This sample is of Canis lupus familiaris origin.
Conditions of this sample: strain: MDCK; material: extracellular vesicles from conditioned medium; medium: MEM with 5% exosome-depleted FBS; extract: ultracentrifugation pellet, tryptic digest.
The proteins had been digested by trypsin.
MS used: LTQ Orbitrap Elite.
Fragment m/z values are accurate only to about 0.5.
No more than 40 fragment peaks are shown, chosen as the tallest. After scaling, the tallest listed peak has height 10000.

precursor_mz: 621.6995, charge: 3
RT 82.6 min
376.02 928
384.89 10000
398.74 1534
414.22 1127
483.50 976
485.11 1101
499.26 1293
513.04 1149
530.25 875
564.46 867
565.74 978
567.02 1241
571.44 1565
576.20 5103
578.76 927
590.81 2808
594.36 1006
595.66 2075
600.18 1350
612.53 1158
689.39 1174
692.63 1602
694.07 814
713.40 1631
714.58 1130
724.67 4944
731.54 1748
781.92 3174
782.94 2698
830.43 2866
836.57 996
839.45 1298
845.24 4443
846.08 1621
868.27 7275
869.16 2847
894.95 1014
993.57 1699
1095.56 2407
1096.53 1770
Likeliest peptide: KGDDALLPIGDLRPVKR (99%)
Modified residues: none
Error: +1.5 ppm
Cleavages seen: 11 of 16
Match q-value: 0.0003
Protein: Intercellular adhesion molecule 1 (ICAM1, P33729)
Residues: 429-445
Species: Canis lupus
Order not fixed by the main ion series: P8-D11, L12-R13, V15-K16
Peak assignments: y6²⁺ 384.89 | y16²⁺ 868.27 | y10²⁺ 576.20 | y13²⁺ 724.67 | b16²⁺ 845.24 | y14²⁺ 781.92 | b11 1095.56 | b11 iso1 1096.53 | b14²⁺ 731.54 | b7 713.40 | b6 600.18 | y15²⁺ 839.45 | y4 499.26 | y12²⁺ 689.39 | y13³⁺ 483.50